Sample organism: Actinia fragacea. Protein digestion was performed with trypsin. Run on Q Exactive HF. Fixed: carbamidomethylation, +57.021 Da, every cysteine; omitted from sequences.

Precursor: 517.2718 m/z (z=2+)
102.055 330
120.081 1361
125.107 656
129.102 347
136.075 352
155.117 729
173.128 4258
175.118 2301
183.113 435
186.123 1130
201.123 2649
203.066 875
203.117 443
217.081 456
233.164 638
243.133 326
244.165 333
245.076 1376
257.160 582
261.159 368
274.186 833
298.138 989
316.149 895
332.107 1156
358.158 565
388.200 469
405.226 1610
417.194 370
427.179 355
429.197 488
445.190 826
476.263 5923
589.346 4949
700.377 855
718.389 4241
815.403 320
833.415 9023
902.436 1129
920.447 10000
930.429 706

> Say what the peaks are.
  175.118 y1 +R
  274.186 y2 +V
  405.226 y3 +M
  476.263 y4 +A
  589.346 y5 +L
  718.389 y6 +E
  833.415 y7 +D
  920.447 y8 +S
  201.123 b2 +LS
  316.149 b3 +D
  445.190 b4 +E
  257.160 y2-NH3
  388.200 y3-NH3
  700.377 y6-H2O
  815.403 y7-H2O
  902.436 y8-H2O
  183.113 b2-H2O
  298.138 b3-H2O
  427.179 b4-H2O
  173.128 a2
  417.194 a4
  203.066 internal SD
  217.081 internal DE-CO
  243.133 internal EL
  245.076 internal DE
  332.107 internal SDE
  358.158 internal DEL
  429.197 internal DELA
  102.055 Imm-E

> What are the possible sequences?
LSDELAMVR (confidence 99%)

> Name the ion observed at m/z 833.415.
m/z 833.415 is due to y7, that is, the last 7 residues (DELAMVR), charge 1+.

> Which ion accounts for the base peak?
The peak at m/z 920.447 is assigned to y8, which represents the last 8 residues (SDELAMVR), charge 1+.

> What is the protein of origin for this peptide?
Major antigen-like (LOC116302485, A0A6P8ILG1, Actinia tenebrosa), residues 118 to 126.